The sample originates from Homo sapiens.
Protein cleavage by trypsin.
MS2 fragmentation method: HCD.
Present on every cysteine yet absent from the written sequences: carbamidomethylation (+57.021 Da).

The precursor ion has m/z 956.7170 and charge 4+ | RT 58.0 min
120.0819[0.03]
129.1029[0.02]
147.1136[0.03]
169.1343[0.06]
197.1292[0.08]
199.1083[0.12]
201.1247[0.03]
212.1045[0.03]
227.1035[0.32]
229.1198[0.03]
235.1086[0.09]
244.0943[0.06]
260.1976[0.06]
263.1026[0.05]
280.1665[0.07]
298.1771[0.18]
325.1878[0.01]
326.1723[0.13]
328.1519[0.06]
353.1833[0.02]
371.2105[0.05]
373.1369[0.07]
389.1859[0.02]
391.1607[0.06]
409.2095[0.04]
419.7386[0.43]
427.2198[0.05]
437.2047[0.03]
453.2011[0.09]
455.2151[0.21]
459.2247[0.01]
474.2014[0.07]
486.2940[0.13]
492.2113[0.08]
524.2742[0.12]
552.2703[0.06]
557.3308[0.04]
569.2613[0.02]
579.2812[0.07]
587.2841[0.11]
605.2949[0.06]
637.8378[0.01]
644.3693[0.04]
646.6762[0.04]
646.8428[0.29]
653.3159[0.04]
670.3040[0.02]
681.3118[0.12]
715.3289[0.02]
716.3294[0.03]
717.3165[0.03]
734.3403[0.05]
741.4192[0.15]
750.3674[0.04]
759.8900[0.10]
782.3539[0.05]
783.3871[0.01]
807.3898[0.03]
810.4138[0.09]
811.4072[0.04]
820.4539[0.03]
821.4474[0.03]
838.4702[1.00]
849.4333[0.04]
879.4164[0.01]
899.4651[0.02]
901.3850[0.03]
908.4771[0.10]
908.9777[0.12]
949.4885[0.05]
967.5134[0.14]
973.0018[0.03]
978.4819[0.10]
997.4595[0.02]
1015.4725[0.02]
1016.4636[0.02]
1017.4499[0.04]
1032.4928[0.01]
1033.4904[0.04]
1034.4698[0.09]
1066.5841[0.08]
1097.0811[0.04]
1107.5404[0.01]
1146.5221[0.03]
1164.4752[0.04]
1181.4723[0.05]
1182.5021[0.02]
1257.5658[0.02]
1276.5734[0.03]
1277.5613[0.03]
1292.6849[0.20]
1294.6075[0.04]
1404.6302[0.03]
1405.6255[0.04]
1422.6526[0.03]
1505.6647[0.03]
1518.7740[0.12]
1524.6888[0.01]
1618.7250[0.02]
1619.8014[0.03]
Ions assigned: 147.1136 is y1 +K; 260.1976 is y2 +L; 486.2940 is y4 +PE; 557.3308 is y5 +A; 644.3693 is y6 +S; 741.4192 is y7 +P; 371.2105 is y7(2+); 838.4702 is y8 +P; 419.7386 is y8(2+); 967.5134 is y9 +E; 1066.5841 is y10 +V; 1292.6849 is y12 +PE; 646.8428 is y12(2+); 1518.7740 is y14 +PE; 759.8900 is y14(2+); 810.4138 is y15(2+) +T; 908.4771 is y17(2+) +PV; 973.0018 is y18(2+) +E; 263.1026 is b2 +DF; 391.1607 is b3 +Q; 492.2113 is b4 +T; 605.2949 is b5 +L; 734.3403 is b6 +E; 1034.4698 is b8 +NW; 1422.6526 is b11 +M(ox)LQ; 129.1029 is y1-18; 820.4539 is y8-18; 821.4474 is y8-17; 637.8378 is y12-18(2+); 899.4651 is y17-18(2+); 474.2014 is b4-18; 587.2841 is b5-18; 716.3294 is b6-18; 717.3165 is b6-17; 1164.4752 is b9-17; 1276.5734 is b10-18; 1277.5613 is b10-17; 1404.6302 is b11-18; 1405.6255 is b11-17; 1505.6647 is b12-18; 235.1086 is a2; 169.1343 is internal PV-28; 197.1292 is internal PV; 199.1083 is internal TP; 201.1247 is internal VT; 227.1035 is internal EP; 229.1198 is internal EV; 244.0943 is internal EN; 280.1665 is internal PVT-18; 298.1771 is internal PVT; 326.1723 is internal EPV; 328.1519 is internal TPE; 353.1833 is internal PPSA; 373.1369 is internal NEE; 389.1859 is internal M(ox)LQ; 427.2198 is internal EPVT; 453.2011 is internal PEPE; 455.2151 is internal EEPV; 524.2742 is internal PVTPE; 552.2703 is internal PEPEV; 579.2812 is internal PPSAPE; 681.3118 is internal PEPEVE; 120.0819 is Imm-F; 908.9777 is y17(2+)+i
Candidate sequences:
1. DFQTLENWM(ox)LQTLNEEPVTPEPEVEPPSAPELK (0.99)
Precursor mass error: +5.3 ppm; Intensity explained: 84%; Measured neutral mass: 3822.839 Da; Stretches of unproven order: D1-F2, N7-W8, M9-Q11, T12-E15, P17-V18, P20-E21, P22-E23, P30-E31